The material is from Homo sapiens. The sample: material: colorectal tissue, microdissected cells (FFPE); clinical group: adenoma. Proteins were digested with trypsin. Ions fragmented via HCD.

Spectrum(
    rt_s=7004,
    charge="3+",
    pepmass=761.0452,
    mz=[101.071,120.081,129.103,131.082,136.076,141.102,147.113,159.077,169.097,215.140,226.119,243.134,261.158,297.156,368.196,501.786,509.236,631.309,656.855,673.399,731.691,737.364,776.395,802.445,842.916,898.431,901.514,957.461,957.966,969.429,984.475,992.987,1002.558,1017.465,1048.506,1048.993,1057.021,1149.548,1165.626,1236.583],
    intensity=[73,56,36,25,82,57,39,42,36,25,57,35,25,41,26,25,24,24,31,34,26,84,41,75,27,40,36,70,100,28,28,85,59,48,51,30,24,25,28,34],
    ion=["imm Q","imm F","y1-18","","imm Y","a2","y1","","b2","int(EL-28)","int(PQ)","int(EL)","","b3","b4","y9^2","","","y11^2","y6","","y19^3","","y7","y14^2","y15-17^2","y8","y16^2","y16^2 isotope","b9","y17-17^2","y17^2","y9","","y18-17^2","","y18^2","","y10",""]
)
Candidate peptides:
  APQATQEQDFYTVELERGAK, 0.99
Elemental formula: C99H153N27O35; Mass error: +5.1 ppm; Bonds covered: 12 of 19; Protein: Membrane-associated guanylate kinase, WW and PDZ domain-containing protein 1 (MAGI1, Q96QZ7); Residues: 1141-1160; Measured neutral mass: 2280.114 Da; Residues the ladder does not order: T5-Q6, E7-D9, L15-A19